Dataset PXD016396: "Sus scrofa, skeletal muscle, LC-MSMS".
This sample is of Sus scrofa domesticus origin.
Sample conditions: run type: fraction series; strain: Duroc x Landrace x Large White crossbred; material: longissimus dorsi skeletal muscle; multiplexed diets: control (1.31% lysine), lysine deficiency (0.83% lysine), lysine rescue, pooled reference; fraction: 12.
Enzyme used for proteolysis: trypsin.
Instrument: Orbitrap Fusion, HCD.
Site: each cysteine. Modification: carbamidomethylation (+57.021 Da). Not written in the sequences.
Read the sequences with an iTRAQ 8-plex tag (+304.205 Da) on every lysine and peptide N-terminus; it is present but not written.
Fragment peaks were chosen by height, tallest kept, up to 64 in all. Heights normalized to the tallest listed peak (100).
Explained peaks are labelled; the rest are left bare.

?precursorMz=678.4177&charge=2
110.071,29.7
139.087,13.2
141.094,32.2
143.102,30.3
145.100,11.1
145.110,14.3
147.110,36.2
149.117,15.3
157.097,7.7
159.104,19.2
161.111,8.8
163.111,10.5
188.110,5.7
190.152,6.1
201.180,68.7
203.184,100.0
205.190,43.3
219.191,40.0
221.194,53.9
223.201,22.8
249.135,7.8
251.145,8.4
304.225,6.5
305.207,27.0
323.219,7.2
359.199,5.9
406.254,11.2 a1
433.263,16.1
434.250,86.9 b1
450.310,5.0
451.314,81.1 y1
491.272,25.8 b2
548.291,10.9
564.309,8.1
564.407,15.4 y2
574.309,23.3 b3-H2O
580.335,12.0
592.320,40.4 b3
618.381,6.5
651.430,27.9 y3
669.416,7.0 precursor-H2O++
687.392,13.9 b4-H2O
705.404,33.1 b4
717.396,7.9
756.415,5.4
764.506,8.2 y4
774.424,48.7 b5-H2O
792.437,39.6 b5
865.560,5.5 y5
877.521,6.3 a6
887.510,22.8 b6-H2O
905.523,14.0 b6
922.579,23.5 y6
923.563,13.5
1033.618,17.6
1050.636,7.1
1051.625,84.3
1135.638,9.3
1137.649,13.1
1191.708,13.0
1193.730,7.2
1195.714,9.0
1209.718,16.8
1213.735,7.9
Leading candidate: EGTLSIK
P(correct): 0.99
Competing matches: none in contention
Modified residues: only the fixed ones; Cleavages seen: 6 of 6; Order not shown by the fragments: none